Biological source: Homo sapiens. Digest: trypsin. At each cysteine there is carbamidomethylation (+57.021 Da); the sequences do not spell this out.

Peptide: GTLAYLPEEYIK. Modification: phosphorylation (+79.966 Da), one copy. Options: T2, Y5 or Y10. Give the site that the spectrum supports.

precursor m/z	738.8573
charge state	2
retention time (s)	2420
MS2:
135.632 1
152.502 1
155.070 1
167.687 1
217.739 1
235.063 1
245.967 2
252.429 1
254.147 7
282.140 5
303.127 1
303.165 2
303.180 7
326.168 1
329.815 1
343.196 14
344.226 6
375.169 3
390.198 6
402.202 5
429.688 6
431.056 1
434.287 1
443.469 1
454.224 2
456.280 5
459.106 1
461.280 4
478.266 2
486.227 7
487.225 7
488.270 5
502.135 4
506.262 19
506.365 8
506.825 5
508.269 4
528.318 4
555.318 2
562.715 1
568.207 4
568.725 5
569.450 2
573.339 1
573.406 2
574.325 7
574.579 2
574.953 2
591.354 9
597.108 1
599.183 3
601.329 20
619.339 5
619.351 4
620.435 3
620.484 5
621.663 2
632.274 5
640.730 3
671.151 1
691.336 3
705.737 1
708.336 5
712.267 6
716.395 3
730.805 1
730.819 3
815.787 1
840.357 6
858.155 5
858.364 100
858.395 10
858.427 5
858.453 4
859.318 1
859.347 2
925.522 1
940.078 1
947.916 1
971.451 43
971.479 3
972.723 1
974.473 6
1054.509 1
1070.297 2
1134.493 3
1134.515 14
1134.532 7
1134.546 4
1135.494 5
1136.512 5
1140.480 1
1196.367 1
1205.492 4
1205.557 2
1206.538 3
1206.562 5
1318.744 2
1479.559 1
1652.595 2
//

The modified site is Y10, giving GTLAYLPEEY(ph)IK. The modification must be on Y10, not on Y5, to fit b5 at 506.262, y6 at 858.364 and y7 at 971.451. The fragment evidence, b5 at 506.262, y6 at 858.364 and y7 at 971.451, agrees with Y10 but not with T2.

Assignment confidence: confident, 99%
Ion assignments: 254.147 b3-H2O, 343.196 b4, 429.688 y6++, 461.280 internal LAYL, 478.266 a5, 486.227 y7++, 506.262 b5, 591.354 a6, 601.329 b6-H2O, 619.351 b6, 632.274 y4, 716.395 b7, 840.357 y6-H2O, 858.364 y6, 971.451 y7, 974.473 b9, 1134.515 y8, 1205.557 y9